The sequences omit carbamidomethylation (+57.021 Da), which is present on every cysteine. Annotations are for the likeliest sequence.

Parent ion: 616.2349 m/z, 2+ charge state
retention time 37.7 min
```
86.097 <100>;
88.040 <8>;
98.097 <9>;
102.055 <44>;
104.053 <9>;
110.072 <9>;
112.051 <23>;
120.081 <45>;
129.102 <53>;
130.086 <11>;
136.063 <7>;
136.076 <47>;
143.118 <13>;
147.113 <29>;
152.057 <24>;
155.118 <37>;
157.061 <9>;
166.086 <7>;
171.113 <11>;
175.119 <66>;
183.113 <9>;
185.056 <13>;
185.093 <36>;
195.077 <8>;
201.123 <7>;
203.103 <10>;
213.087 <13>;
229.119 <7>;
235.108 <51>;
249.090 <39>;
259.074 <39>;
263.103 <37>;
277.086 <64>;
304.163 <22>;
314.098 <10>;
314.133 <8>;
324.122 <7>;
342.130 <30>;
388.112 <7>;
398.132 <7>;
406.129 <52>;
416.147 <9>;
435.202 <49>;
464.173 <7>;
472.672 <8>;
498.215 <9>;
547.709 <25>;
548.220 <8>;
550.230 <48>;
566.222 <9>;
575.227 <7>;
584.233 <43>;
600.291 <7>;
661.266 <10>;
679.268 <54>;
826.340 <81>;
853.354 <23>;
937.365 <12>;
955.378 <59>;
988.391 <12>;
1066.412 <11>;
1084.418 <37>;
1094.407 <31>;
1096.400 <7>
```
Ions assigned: 88.040 (immonium D), 102.055 (immonium E), 104.053 (immonium M), 120.081 (immonium F), 175.119 (y1), 213.087 (b2-CH4SO), 249.090 (a2), 259.074 (b2-H2O), 277.086 (b2), 304.163 (y2), 342.130 (b3-CH4SO), 406.129 (b3), 435.202 (y3), 550.230 (y4), 584.233 (parent-CH4SO^2), 661.266 (y5-H2O), 679.268 (y5), 826.340 (y6), 937.365 (y7-H2O), 955.378 (y7), 1066.412 (y8-H2O), 1084.418 (y8)
Likeliest peptide: M[+15.9949]EEFEDMER
Match probability: 99%
Other possibilities: none
Calculated mass: 1230.4533 Da | Mass error: +1.6 ppm | Explained intensity: 52% | Backbone bonds with an ion: 8 of 8 | Neutral mass: 1230.455 Da | Stretches of unproven order: none

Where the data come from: The sample material stems from Homo sapiens. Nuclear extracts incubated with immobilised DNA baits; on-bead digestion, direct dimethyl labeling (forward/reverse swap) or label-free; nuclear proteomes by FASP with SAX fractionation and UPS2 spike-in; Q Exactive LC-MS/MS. The sample: material: peripheral blood mononuclear cell nuclear extract; treatment: none (nuclear proteome); extract: nuclear extract, FASP digest; method: label-free, SAX fractionation; fraction: SAX pH 3. Fragmentation was carried out by HCD.